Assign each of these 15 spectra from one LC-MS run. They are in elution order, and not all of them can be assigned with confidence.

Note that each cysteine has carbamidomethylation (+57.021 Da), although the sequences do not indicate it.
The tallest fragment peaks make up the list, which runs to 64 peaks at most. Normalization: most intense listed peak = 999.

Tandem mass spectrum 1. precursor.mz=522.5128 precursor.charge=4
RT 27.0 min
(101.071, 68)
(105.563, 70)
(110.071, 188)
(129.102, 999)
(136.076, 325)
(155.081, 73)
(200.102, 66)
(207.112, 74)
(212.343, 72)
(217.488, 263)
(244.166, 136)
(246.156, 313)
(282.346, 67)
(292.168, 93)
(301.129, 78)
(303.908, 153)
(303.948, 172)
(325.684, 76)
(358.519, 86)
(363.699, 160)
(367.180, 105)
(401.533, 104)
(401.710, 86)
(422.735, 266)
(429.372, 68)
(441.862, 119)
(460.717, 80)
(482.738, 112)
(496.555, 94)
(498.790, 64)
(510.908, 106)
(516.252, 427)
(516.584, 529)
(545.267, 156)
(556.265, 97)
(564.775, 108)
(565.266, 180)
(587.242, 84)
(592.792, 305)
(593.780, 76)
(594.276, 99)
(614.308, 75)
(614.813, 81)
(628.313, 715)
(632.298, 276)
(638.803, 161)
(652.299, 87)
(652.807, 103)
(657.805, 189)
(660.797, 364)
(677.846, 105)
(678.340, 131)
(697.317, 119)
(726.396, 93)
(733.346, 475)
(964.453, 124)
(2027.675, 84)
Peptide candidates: {"YKGPARDPGGAGGAVTSSSHSK": "probable, 90%"}
Peaks accounted for: {"110.071": "immonium H", "129.102": "y1-H2O", "136.076": "immonium Y", "292.168": "b2", "367.180": "y7²⁺", "401.533": "y14³⁺", "545.267": "y5", "564.775": "y13-NH3²⁺", "592.792": "b13²⁺", "628.313": "b14²⁺", "632.298": "y6", "677.846": "b15²⁺", "733.346": "y7"}

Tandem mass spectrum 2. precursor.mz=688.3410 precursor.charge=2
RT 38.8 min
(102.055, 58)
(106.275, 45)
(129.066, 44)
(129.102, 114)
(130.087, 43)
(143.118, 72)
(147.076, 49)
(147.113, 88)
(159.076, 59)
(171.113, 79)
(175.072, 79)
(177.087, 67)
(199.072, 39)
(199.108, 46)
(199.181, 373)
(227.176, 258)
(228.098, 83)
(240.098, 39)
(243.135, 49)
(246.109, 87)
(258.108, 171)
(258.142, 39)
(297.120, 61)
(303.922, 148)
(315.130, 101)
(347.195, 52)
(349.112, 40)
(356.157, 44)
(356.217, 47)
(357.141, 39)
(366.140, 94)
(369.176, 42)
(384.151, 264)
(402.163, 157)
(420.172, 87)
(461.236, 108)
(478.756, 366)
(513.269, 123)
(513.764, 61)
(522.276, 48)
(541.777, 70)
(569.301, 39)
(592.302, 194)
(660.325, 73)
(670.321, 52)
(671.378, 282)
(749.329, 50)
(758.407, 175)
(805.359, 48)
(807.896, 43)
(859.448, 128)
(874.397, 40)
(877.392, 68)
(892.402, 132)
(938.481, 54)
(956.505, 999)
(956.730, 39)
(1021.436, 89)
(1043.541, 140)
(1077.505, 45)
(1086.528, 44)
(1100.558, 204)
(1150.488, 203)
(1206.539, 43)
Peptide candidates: {"SSTGSPTSPINAEK": "confident, 99%"}
Peaks accounted for: {"102.055": "immonium E", "129.102": "y1-H2O", "130.087": "y1-NH3", "147.076": "a2", "147.113": "y1", "159.076": "int(TG)", "171.113": "int(PT-CO)", "175.072": "b2", "199.108": "int(PT)", "228.098": "int(STG-H2O)", "246.109": "int(STG)", "258.108": "b3-H2O", "258.142": "y2-H2O", "315.130": "b4-H2O", "347.195": "y3", "402.163": "b5-H2O", "420.172": "b5", "461.236": "y4", "478.756": "y9²⁺", "513.269": "y10-H2O²⁺", "513.764": "y10-NH3²⁺", "522.276": "y10²⁺", "541.777": "y11-H2O²⁺", "592.302": "y12-H2O²⁺", "671.378": "y6", "758.407": "y7", "859.448": "y8", "938.481": "y9-H2O", "956.505": "y9", "1043.541": "y10", "1100.558": "y11"}
Likely also present: LLEESEEKGANSA [z=2] - y2 177.087, b2 227.176, b3 356.217, y9 892.402, b10 1086.528, y11 1150.488

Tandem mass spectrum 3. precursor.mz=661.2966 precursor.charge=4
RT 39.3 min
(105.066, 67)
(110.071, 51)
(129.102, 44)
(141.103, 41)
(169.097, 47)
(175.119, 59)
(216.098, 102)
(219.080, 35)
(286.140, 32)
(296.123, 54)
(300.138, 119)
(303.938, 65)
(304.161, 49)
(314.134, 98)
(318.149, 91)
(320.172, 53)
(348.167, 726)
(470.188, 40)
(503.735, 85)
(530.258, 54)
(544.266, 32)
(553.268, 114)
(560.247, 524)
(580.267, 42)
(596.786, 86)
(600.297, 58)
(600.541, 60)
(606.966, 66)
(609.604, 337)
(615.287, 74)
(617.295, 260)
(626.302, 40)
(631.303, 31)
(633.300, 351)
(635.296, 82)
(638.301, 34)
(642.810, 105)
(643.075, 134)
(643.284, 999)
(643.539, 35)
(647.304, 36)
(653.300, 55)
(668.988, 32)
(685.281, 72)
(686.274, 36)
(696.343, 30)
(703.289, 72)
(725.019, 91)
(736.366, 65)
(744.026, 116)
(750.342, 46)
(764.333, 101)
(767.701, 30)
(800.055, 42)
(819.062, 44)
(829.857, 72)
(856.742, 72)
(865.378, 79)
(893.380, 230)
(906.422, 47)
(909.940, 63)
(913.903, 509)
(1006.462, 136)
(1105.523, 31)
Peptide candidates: {"SQEGTAEIPAECQEEHSKTPEER": "probable, 90%"}
Peaks accounted for: {"110.071": "immonium H", "175.119": "y1", "216.098": "b2", "304.161": "y2", "530.258": "y4", "609.604": "y15³⁺", "631.303": "y5", "647.304": "y16³⁺", "685.281": "b7-H2O", "703.289": "b7", "829.857": "y13²⁺", "865.378": "y14²⁺", "913.903": "y15²⁺"}

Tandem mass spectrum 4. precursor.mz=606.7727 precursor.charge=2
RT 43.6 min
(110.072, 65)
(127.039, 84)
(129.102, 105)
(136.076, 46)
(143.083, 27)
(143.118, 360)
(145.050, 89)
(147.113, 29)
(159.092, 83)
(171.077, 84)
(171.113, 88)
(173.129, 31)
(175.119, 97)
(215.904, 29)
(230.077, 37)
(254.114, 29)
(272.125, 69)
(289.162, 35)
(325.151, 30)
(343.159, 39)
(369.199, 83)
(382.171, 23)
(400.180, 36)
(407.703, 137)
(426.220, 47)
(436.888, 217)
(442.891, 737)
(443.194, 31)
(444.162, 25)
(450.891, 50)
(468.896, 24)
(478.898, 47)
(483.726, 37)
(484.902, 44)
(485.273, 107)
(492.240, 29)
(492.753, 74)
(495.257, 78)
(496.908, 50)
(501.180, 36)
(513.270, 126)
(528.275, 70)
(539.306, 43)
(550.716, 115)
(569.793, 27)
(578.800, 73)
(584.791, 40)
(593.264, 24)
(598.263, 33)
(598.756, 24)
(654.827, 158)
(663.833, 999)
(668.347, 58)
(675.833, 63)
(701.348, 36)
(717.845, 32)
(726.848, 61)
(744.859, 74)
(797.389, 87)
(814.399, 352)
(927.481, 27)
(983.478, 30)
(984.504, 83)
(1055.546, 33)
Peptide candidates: {"DNWEELHNR": "probable, 90%"}
Peaks accounted for: {"110.072": "immonium H", "159.092": "immonium W", "175.119": "y1", "230.077": "b2", "289.162": "y2", "426.220": "y3", "483.726": "y7-NH3²⁺", "492.240": "y7²⁺", "539.306": "y4", "598.263": "prec-NH3²⁺", "668.347": "y5", "797.389": "y6", "983.478": "y7"}

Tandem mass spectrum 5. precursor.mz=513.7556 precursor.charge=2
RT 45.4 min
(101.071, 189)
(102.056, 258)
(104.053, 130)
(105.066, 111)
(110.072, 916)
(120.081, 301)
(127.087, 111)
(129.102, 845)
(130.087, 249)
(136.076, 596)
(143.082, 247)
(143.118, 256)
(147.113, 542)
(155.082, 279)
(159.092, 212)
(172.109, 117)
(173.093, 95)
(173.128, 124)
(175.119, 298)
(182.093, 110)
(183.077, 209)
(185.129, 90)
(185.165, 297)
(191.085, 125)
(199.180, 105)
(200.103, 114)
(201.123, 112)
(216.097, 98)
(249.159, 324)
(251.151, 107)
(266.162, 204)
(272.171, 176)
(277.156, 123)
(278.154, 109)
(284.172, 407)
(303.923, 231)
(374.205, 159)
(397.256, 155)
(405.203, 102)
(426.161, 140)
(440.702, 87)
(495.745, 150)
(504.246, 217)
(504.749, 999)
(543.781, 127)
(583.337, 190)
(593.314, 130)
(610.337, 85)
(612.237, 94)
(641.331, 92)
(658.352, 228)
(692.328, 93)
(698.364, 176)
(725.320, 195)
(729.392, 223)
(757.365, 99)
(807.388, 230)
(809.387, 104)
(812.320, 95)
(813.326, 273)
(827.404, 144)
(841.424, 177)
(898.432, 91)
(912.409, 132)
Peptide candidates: {"QAEDWLHK": "confident, 99%"}
Peaks accounted for: {"101.071": "a1", "102.056": "immonium E", "110.072": "immonium H", "129.102": "y1-H2O", "130.087": "y1-NH3", "147.113": "y1", "159.092": "immonium W", "172.109": "a2", "182.093": "b2-H2O", "183.077": "b2-NH3", "200.103": "b2", "251.151": "int(LH)", "266.162": "y2-H2O", "284.172": "y2", "397.256": "y3", "405.203": "y6-H2O²⁺", "426.161": "b4-H2O", "440.702": "b7²⁺", "504.749": "prec-H2O²⁺", "583.337": "y4", "612.237": "b5-H2O", "698.364": "y5", "725.320": "b6-H2O", "809.387": "y6-H2O", "827.404": "y6", "898.432": "y7"}

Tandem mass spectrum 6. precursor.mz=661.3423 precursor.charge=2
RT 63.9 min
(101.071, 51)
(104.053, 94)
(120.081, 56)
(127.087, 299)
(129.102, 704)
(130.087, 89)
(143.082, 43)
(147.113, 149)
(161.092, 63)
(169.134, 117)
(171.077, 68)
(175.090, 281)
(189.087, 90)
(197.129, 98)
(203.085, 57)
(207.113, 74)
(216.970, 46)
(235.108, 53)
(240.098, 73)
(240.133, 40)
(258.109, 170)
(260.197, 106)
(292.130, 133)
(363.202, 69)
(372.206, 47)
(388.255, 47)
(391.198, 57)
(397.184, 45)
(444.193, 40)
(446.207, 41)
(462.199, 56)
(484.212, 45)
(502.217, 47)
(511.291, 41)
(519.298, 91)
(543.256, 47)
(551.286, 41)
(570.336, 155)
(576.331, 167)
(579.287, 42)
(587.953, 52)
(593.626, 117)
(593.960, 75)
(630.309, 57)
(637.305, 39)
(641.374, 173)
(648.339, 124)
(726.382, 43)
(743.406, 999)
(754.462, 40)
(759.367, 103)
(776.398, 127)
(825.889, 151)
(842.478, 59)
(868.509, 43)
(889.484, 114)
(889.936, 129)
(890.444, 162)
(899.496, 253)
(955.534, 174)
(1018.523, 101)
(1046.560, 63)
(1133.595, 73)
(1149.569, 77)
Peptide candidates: {"STSFGVPNANSIK": "confident, 99%"}
Peaks accounted for: {"120.081": "immonium F", "129.102": "y1-H2O", "130.087": "y1-NH3", "147.113": "y1", "161.092": "a2", "171.077": "b2-H2O", "189.087": "b2", "258.109": "b3-H2O", "260.197": "y2", "292.130": "int(SFG)", "363.202": "y7-H2O²⁺", "372.206": "y7²⁺", "391.198": "int(SFGV)", "397.184": "int(PNAN)", "462.199": "b5-H2O", "484.212": "int(PNANS)", "726.382": "y7-NH3", "743.406": "y7", "842.478": "y8", "899.496": "y9", "1046.560": "y10", "1133.595": "y11"}
Likely also present: AMKDEEKMELQEMQLK [z=3] - b2 203.085, y3 388.255, b4 446.207, y4 519.298, y5 648.339, y6 776.398, y7 889.484, y8 1018.523, y9 1149.569

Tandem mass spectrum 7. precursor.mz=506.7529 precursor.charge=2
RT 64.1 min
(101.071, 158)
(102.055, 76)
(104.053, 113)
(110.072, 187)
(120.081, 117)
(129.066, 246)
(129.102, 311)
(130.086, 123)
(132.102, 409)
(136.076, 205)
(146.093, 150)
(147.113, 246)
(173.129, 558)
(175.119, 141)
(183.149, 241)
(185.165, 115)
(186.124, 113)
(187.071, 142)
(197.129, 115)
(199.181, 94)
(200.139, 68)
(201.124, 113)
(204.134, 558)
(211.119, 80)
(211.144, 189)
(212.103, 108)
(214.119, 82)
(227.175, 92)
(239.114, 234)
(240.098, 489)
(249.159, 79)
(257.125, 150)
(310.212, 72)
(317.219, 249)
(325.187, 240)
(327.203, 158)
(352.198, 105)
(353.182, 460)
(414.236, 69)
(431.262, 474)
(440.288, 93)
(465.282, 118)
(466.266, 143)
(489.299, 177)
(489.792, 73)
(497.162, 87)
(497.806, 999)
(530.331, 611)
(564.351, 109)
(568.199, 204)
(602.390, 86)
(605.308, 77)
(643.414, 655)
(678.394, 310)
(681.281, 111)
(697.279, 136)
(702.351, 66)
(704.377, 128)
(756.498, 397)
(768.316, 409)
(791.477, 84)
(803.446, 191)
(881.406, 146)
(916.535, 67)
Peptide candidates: {"SIDEHDAII": "probable, 90%"}
Peaks accounted for: {"102.055": "immonium E", "110.072": "immonium H", "132.102": "y1", "173.129": "a2", "201.124": "b2", "227.175": "y2-H2O", "697.279": "b6", "768.316": "b7", "881.406": "b8"}
Likely also present: QQILVNIGK [z=2] - y1 147.113, y2 204.134, b2 257.125, y3 317.219, y4 431.262, y5 530.331, y6 643.414, y7 756.498

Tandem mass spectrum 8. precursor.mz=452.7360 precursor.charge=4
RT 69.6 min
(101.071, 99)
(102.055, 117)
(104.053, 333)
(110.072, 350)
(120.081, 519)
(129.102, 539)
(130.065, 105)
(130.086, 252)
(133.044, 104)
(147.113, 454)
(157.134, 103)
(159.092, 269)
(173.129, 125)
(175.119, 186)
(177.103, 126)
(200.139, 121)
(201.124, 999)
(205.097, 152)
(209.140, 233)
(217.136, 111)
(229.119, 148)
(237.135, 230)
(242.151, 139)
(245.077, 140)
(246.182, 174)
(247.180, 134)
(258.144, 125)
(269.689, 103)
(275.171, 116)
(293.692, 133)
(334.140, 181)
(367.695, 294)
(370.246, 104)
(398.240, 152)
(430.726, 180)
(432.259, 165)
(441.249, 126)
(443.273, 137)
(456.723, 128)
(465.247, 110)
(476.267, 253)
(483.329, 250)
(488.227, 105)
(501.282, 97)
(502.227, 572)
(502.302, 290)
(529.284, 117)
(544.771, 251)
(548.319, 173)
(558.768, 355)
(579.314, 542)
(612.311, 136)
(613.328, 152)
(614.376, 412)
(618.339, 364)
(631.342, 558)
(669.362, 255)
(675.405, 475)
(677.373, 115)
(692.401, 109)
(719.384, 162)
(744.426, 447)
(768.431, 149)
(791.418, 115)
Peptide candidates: {"CKAERPTCLLGFEVK": "probable, 90%"}
Peaks accounted for: {"102.055": "immonium E", "120.081": "immonium F", "129.102": "y1-H2O", "130.086": "y1-NH3", "133.044": "a1", "147.113": "y1", "246.182": "y2", "334.140": "int(GFE)", "502.227": "b8²⁺", "558.768": "b9²⁺", "579.314": "y5", "692.401": "y6"}

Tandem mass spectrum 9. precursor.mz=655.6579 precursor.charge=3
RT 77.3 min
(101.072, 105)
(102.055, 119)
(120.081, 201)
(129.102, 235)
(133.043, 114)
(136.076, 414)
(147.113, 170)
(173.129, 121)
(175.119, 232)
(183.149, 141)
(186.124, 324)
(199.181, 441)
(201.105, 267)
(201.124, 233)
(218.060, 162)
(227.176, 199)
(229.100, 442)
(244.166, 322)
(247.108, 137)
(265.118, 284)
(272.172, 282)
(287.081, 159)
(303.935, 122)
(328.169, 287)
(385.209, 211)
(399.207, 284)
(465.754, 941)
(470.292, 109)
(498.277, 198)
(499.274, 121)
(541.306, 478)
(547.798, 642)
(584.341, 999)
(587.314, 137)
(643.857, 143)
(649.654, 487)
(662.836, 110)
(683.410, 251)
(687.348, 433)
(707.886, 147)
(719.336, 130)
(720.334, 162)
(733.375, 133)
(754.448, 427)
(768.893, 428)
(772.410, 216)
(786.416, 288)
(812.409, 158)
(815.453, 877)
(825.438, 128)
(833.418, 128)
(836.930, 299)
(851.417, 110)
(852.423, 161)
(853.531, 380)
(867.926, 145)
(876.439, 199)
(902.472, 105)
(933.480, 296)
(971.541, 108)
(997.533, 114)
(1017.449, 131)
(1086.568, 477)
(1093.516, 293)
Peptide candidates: {"EYEEQIKDLRDELER": "confident, 99%"}
Peaks accounted for: {"101.072": "immonium Q", "102.055": "a1", "136.076": "immonium Y", "175.119": "y1", "265.118": "a2", "465.754": "y7²⁺", "587.314": "y9²⁺", "643.857": "y10²⁺", "649.654": "prec-H2O³⁺", "707.886": "y11²⁺", "772.410": "y12²⁺", "836.930": "y13²⁺", "1017.449": "b8-H2O"}
Likely also present: GCCFVTFYTR [z=2] - b2 218.060, y5 687.348, y6 786.416, y7 933.480, y8 1093.516

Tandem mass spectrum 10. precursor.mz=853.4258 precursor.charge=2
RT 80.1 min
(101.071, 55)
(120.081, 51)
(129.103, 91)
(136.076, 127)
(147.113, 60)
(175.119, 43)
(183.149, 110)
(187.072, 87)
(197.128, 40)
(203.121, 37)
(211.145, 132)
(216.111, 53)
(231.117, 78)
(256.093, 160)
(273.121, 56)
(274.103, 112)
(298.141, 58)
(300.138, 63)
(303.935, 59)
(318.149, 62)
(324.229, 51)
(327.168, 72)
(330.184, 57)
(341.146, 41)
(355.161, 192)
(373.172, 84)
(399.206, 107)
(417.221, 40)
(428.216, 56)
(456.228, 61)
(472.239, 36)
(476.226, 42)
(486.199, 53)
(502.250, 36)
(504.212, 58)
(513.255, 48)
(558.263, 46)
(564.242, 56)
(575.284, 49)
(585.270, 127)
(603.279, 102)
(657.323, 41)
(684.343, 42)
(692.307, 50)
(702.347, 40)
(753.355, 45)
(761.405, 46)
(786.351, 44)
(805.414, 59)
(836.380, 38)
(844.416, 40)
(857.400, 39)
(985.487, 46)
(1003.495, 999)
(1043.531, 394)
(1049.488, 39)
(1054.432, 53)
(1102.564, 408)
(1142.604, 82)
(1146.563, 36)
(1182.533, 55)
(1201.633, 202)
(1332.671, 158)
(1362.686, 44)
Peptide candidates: {"GESVMVVPTLSEEEAK selected as M+1": "probable, 90%"}
Peaks accounted for: {"129.103": "y1-H2O", "147.113": "y1", "187.072": "b2", "197.128": "int(VP)", "203.121": "int(VM-CO)", "231.117": "int(VM)", "256.093": "b3-H2O", "274.103": "b3", "300.138": "int(SVM-H2O)", "318.149": "int(SVM)", "330.184": "int(VMV)", "355.161": "b4-H2O", "373.172": "b4", "486.199": "b5-H2O", "502.250": "y9²⁺", "504.212": "b5", "575.284": "a6", "585.270": "b6-H2O", "603.279": "b6", "684.343": "b7-H2O", "692.307": "y6", "702.347": "b7", "844.416": "prec-NH3²⁺", "985.487": "y9-H2O", "1003.495": "y9", "1102.564": "y10", "1201.633": "y11", "1332.671": "y12"}

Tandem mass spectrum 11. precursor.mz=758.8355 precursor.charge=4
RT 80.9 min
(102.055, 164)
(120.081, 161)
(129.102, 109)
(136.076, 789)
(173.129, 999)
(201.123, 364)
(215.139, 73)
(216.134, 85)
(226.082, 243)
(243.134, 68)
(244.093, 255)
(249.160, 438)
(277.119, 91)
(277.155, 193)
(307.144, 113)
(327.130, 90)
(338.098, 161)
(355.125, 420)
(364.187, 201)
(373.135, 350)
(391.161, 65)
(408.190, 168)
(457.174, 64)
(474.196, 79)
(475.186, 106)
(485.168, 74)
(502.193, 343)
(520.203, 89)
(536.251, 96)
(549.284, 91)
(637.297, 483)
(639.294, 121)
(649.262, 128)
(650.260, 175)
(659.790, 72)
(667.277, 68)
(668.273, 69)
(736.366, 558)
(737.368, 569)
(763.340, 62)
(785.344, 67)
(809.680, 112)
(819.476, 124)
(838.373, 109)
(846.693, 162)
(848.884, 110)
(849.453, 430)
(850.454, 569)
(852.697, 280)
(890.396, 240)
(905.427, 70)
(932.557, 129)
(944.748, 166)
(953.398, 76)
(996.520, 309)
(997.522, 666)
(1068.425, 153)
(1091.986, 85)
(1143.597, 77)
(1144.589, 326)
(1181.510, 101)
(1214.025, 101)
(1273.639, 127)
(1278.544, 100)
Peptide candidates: {"SLYLEDEDEEIKSYHLDDSSDTLCR": "confident, 99%"}
Peaks accounted for: {"102.055": "immonium E", "136.076": "immonium Y", "173.129": "a2", "201.123": "b2", "364.187": "b3", "549.284": "y4", "659.790": "y11²⁺", "809.680": "y20³⁺", "838.373": "y7", "848.884": "y14²⁺", "852.697": "y21³⁺", "890.396": "y22³⁺", "905.427": "y15²⁺", "944.748": "y23³⁺", "953.398": "y8", "1068.425": "y9", "1091.986": "y18²⁺", "1181.510": "y10", "1214.025": "y20²⁺", "1278.544": "y21²⁺"}
Likely also present: ENEFFIVTQTCK [z=2] - b2 244.093, y2 307.144, b3 373.135, y3 408.190, b4 520.203, y4 536.251, y5 637.297, b5 667.277, y6 736.366, y7 849.453, y8 996.520

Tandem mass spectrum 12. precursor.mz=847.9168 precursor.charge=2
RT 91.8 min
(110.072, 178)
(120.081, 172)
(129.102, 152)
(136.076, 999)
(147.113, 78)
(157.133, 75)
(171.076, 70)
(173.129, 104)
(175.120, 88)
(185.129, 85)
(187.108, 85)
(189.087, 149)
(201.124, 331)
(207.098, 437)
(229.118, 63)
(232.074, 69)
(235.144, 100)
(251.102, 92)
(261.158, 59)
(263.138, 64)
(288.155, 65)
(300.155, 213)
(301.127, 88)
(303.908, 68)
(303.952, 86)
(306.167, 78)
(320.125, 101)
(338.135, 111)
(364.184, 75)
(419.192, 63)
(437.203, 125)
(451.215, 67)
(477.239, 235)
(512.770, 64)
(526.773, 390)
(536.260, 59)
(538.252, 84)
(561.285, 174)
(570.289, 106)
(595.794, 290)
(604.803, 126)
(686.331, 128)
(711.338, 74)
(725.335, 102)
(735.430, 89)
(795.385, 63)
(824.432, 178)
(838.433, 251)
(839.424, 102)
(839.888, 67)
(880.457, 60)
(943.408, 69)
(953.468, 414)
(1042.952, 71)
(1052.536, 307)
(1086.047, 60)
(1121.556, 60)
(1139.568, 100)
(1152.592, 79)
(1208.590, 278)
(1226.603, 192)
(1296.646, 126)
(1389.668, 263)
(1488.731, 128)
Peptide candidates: {"DPDRNLLEVSSYVTS": "confident, 99%"}
Peaks accounted for: {"136.076": "immonium Y", "173.129": "int(VT-CO)", "187.108": "int(VS)", "189.087": "y2-H2O", "201.124": "int(VT)", "207.098": "y2", "229.118": "int(EV)", "235.144": "int(YV-CO)", "251.102": "int(SY)", "263.138": "int(YV)", "288.155": "y3-H2O", "306.167": "y3", "320.125": "int(SSY-H2O)", "338.135": "int(SSY)", "364.184": "int(YVT)", "437.203": "int(VSSY)", "451.215": "y4-H2O", "477.239": "b8²⁺", "526.773": "b9²⁺", "538.252": "y5-H2O", "561.285": "b10-H2O²⁺", "570.289": "b10²⁺", "604.803": "b11-H2O²⁺", "686.331": "b12-H2O²⁺", "711.338": "b6", "824.432": "b7", "953.468": "b8", "1052.536": "b9", "1121.556": "b10-H2O", "1139.568": "b10", "1208.590": "b11-H2O", "1226.603": "b11", "1389.668": "b12", "1488.731": "b13"}

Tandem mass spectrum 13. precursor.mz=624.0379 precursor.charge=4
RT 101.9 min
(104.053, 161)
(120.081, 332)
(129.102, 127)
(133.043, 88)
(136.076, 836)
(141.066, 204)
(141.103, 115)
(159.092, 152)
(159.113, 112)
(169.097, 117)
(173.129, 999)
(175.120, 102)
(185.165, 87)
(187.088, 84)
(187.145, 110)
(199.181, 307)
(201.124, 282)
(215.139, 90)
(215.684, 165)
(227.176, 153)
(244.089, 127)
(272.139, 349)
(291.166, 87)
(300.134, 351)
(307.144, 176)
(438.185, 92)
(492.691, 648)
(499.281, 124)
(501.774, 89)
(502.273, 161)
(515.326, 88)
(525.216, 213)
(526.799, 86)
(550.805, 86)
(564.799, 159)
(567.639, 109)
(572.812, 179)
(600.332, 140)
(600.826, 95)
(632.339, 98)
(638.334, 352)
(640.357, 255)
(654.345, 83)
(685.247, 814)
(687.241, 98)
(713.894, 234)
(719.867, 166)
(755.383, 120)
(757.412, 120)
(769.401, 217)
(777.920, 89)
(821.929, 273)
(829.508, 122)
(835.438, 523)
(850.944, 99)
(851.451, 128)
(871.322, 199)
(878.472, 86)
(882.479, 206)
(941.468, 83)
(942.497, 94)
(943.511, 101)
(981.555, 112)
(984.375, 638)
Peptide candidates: {"REEKPLLMMFYAP(ox)WCSMCK": "likely, 70%", "REEKPLLMMFYAPW(ox)CSMCK": "unlikely, 25%"}
Peaks accounted for for the leading candidate: {"104.053": "immonium M", "120.081": "immonium F", "129.102": "y1-H2O", "133.043": "immonium C(cam)", "136.076": "immonium Y", "159.092": "immonium W", "307.144": "y2", "438.185": "y3", "492.691": "y7²⁺", "499.281": "b8²⁺", "525.216": "y4", "564.799": "b9²⁺", "638.334": "b10²⁺", "685.247": "y5", "719.867": "b11²⁺", "755.383": "b12²⁺", "871.322": "y6", "984.375": "y7"}
Likely also present: SIDQFANLVLHQTVER [z=3] - y1 175.120, b2 201.124, y5 632.339, y6 769.401, y7 882.479, y8 981.555

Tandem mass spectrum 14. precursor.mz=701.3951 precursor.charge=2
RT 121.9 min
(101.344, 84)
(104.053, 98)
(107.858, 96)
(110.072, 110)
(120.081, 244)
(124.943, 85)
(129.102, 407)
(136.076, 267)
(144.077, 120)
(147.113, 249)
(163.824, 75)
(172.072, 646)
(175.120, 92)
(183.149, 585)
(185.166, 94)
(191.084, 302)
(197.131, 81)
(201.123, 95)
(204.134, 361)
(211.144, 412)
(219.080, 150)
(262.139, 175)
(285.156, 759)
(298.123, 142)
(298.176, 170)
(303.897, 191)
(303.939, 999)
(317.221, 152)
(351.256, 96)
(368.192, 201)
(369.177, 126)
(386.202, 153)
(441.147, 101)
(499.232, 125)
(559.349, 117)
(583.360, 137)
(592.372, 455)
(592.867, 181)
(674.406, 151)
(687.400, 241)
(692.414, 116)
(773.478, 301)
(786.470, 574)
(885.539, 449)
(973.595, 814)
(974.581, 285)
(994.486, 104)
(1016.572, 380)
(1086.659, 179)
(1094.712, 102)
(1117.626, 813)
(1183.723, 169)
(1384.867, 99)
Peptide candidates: {"NGLTMVVQELLGK": "confident, 99%"}
Peaks accounted for: {"104.053": "immonium M", "129.102": "y1-H2O", "144.077": "a2", "147.113": "y1", "172.072": "b2", "204.134": "y2", "285.156": "b3", "317.221": "y3", "368.192": "b4-H2O", "369.177": "b4-NH3", "386.202": "b4", "499.232": "b5-H2O", "559.349": "y5", "687.400": "y6", "786.470": "y7", "885.539": "y8", "1016.572": "y9", "1117.626": "y10"}

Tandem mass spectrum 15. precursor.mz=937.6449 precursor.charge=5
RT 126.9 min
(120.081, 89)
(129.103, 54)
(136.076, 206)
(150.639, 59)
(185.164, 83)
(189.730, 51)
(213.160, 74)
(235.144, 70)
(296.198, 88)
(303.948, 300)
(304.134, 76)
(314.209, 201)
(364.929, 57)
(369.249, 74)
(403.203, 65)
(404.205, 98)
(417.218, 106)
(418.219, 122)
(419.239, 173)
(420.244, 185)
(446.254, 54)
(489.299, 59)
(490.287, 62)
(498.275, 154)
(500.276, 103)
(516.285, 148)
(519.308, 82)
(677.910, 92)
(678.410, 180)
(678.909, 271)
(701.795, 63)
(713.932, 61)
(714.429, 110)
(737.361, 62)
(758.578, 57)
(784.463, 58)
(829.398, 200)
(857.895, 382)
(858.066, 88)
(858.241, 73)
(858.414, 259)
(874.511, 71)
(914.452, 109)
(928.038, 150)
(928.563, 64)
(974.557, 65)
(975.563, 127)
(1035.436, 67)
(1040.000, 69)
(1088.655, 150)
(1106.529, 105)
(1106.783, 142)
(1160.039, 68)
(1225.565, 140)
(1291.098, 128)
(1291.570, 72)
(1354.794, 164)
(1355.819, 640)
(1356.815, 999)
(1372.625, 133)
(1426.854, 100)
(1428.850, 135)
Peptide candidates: {"VYYSPGPKDEDEDYIVDHTIIMYLIGPDGEFLDYFGQNKK": "possible, 60%", "none of these": "possible, 40%"}
Peaks accounted for: {"120.081": "immonium F", "129.103": "y1-H2O", "136.076": "immonium Y", "235.144": "a2", "500.276": "y4-NH3", "829.398": "y14²⁺", "857.895": "y15²⁺", "914.452": "y16²⁺", "1160.039": "b20-H2O²⁺", "1225.565": "b21²⁺", "1291.098": "b22²⁺", "1372.625": "b23²⁺"}

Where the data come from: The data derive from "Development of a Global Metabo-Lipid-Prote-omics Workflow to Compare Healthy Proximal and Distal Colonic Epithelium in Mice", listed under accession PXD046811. Taxon: Mus musculus. The proteins had been digested by trypsin. The fragmentation method was HCD, and the measurements were made on Q Exactive HF-X.